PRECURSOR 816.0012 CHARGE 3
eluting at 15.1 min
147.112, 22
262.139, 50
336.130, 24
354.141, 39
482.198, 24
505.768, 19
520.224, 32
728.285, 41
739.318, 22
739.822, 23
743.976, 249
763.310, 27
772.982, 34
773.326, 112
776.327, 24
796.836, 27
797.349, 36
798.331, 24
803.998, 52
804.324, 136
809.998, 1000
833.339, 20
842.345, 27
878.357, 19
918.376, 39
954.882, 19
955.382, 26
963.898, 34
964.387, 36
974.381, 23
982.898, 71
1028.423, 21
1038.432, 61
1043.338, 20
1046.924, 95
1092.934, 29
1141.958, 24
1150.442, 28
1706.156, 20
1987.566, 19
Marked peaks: 147.112 (y1), 262.139 (y2), 520.224 (y4), 763.310 (y6), 739.318 (y12^2+), 796.836 (y13^2+), 918.376 (y15^2+), 982.898 (y16^2+), 1046.924 (y17^2+), 743.976 (y18^3+), 772.982 (y19^3+), 354.141 (b3), 482.198 (b4), 728.285 (b12^2+), 842.345 (b14^2+), 963.898 (b16^2+), 1092.934 (b18^2+), 1150.442 (b19^2+), 974.381 (y8-NH3), 336.130 (b3-H2O), 776.327 (b13-NH3^2+), 833.339 (b14-H2O^2+), 954.882 (b16-H2O^2+), 955.382 (b16-NH3^2+), 809.998 (parent-H2O^3+), 739.822 (y12^2+ iso1)
Assignment: ESHQENEDRNSELDQDEEDK (99%)
Modified residues: none; Formula: C94H144N30O47; Calculated mass: 2444.9800 Da; Precursor error: +0.7 ppm; Neutral mass: 2444.982 Da

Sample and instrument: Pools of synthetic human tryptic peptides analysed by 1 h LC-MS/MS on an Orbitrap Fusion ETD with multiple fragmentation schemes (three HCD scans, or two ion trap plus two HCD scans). Sample details: run type: standard. These are HCD spectra. Material: synthetic peptides.